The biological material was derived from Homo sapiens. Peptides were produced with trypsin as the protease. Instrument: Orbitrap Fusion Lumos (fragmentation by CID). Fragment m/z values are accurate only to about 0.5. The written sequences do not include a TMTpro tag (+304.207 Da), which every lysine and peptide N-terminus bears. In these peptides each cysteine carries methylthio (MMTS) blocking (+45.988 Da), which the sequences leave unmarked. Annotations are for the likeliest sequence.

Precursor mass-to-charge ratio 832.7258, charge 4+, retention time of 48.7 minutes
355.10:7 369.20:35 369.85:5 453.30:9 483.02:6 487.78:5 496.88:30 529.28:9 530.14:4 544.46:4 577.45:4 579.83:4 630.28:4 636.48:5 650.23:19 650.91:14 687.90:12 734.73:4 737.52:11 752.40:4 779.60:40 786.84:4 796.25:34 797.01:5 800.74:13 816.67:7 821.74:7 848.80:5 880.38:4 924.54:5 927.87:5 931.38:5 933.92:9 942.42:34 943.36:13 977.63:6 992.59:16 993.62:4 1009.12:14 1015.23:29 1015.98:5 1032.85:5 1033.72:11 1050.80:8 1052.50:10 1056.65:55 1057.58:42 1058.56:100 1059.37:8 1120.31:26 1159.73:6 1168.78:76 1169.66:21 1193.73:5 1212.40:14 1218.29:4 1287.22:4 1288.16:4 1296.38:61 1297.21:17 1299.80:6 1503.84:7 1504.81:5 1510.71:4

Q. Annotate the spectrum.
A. 369.20 b1(2+), 453.30 b3(2+), 496.88 b4(2+), 529.28 y5, 530.14 y5 isotope, 630.28 y6, 650.23 b7(2+), 687.90 y10(2+), 737.52 b1, 752.40 y11(2+), 779.60 y19(3+), 796.25 b14(3+), 880.38 y13(2+), 924.54 y9-18, 933.92 b18(3+), 942.42 y9, 943.36 y9 isotope, 977.63 b13(2+), 992.59 b4, 993.62 b4 isotope, 1015.23 y16(2+), 1120.31 y18(2+), 1159.73 y19-18(2+), 1168.78 y19(2+), 1193.73 b14(2+), 1212.40 y20(2+), 1287.22 y22-18(2+), 1296.38 y22(2+), 1299.80 b7, 1503.84 y11, 1504.81 y11 isotope

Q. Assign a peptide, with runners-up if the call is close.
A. KPASPPLPATQQEKPSQTPEAGR
Reliability: 0.99

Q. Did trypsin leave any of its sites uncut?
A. The peptide contains none.

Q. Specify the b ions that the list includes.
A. b1, b3, b4, b7, b13, b14 and b18.